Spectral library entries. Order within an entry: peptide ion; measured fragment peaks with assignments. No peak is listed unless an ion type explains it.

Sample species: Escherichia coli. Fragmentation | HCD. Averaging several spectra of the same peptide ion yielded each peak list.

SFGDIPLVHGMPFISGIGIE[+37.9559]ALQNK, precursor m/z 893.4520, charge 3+
101.0709 9 imm Q
110.0714 18 imm H
120.0809 32 imm F
129.1024 22 y1-H2O
130.0865 8 y1-NH3
147.1131 12 y1
195.0881 7 int. HG
201.1235 7 int. IS
207.1130 100 a2
235.1078 40 b2
244.1299 6 y2-NH3
245.1294 5 int. PF
261.1561 17 y2
292.1293 14 b3
310.2131 7 int. PLV
320.1242 14 int. FGD
326.1286 5 int. HGM
371.2024 6 y3-H2O
372.1878 9 y3-NH3
407.1564 34 b4
504.2935 6 int. PLVHG
856.9264 6 y16^2
910.4456 5 y8
916.9470 6 y17-NH3^2
925.4527 10 y17^2
974.9886 9 y18^2
1053.5104 9 b20^2
1071.5540 7 y20-NH3^2
1080.0560 12 y20^2
1524.7935 5 y14
ID confidence: very strong, 99%